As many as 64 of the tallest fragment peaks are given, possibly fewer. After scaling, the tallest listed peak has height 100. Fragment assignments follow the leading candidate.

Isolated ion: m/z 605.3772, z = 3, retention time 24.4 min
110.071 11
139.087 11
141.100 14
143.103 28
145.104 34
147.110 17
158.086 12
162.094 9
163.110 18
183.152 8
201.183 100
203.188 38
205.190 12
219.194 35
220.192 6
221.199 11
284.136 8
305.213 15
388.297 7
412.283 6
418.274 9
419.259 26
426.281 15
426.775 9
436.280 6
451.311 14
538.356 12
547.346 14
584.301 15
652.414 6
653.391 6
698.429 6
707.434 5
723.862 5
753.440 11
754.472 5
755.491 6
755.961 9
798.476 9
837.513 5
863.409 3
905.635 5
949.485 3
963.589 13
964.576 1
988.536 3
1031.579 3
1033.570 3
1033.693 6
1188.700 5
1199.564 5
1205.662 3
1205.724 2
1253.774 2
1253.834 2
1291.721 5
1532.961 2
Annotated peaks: 451.311 -> y1+, 538.356 -> y2+, 753.440 -> y4+, 963.589 -> y6+, 698.429 -> y7++, 419.259 -> b1+, 426.281 -> b2++, 305.213 -> whole tag
ID: [+304.2054]-NK[+304.2054]PITNSK[+304.2054]
Confidence: highly likely
Modified residues: an iTRAQ 8-plex tag on the N-terminus, an iTRAQ 8-plex tag on K2 and an iTRAQ 8-plex tag on K8
Molecular formula: C59[13C]21H140N21[15N]3O22
Matched intensity: 17%
Cleavages seen: 5 of 7
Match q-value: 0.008
Residues whose order the peaks leave open: P3-I4, T5-N6

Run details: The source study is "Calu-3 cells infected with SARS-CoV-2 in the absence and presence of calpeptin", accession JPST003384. The biological material was derived from Homo sapiens. Sample conditions: strain: Calu-3; material: cells. Proteolysis was carried out with trypsin. Tandem mass spectra were obtained on TripleTOF 5600.